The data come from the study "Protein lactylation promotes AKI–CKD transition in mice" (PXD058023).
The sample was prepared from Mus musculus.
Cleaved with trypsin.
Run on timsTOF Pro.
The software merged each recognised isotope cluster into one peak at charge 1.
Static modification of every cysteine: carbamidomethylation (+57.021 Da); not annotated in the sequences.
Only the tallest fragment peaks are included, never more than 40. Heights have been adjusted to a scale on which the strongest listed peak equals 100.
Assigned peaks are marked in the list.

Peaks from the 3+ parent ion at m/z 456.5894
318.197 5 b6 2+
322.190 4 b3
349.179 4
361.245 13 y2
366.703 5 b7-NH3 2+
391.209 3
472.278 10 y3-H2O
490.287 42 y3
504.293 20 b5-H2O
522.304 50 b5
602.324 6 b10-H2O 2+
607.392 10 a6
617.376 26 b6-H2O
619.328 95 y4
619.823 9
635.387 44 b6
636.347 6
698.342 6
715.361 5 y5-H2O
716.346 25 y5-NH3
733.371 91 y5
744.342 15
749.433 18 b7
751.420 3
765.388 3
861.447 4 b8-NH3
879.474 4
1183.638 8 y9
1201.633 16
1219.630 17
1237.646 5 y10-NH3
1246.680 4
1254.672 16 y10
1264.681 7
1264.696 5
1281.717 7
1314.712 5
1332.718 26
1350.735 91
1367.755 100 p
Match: IAHVTLNEEK(hib)K
Confidence: strong, 90%
Modified residues: hydroxyisobutyrylation on K10
Molecular formula: C60H102N16O20
Monoisotopic mass: 1366.7456 Da
Precursor error: +0.5 ppm
Share of listed intensity explained: 72%
Backbone bonds with an ion: 8 of 10
From protein: Meprin A subunit alpha (Mep1a, P28825)
Position in protein: 389-399
Order not fixed by the main ion series: V4-T5, K10-K11